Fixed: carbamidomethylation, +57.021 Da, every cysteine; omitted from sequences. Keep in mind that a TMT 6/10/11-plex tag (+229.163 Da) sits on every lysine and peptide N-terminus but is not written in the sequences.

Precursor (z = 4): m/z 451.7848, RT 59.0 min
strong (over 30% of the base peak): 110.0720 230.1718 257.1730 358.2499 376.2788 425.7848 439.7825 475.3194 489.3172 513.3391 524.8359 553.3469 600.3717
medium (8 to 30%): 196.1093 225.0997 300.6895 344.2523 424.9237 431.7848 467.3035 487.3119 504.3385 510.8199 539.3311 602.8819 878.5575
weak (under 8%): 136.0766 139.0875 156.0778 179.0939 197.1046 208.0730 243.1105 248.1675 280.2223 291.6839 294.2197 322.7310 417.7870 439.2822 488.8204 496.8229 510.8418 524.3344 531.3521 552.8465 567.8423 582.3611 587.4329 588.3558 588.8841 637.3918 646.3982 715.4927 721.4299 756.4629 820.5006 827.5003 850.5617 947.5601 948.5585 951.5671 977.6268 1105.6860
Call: KGAYVAGVSHK [99%]
Modified residues: only the fixed ones; Molecular formula: C74[13C]12H141N18[15N]3O20; Calculated mass: 1803.0975 Da; Mass error: +6.9 ppm; Explained intensity: 73%; Taxon: Desulfitobacterium hafniense; Precursor neutral mass: 1803.110 Da; Residues whose order the peaks leave open: none
Interpreted peaks:
376.2788 → y1
513.3391 → y2
257.1730 → y2++
600.3717 → y3
300.6895 → y3++
756.4629 → y5
827.5003 → y6
587.4329 → b1
294.2197 → b1++
322.7310 → b2++
715.4927 → b3
358.2499 → b3++
878.5575 → b4
439.7825 → b4++
977.6268 → b5
489.3172 → b5++
524.8359 → b6++
1105.6860 → b7
553.3469 → b7++
602.8819 → b8++
646.3982 → b9++
582.3611 → y3-H2O
291.6839 → y3-H2O++
637.3918 → b9-H2O++
850.5617 → a4
197.1046 → internal SH-CO
225.0997 → internal SH
110.0720 → imm. H
136.0766 → imm. Y
230.1718 → intact tag

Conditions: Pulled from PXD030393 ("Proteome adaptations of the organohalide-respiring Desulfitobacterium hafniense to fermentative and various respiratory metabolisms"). The sample was obtained from Desulfitobacterium hafniense DCB-2. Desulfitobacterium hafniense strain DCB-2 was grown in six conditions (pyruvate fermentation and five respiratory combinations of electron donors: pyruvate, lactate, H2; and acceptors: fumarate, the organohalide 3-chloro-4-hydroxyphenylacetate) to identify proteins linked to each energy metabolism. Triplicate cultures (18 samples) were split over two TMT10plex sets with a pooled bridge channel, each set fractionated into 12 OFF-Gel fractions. The sample: strain: DCB-2; material: cells; extract: OFF-Gel peptide fraction; fraction: 12. Digestion enzyme: trypsin. Mass spectrometer: Orbitrap Fusion Lumos. Fragmentation method: HCD.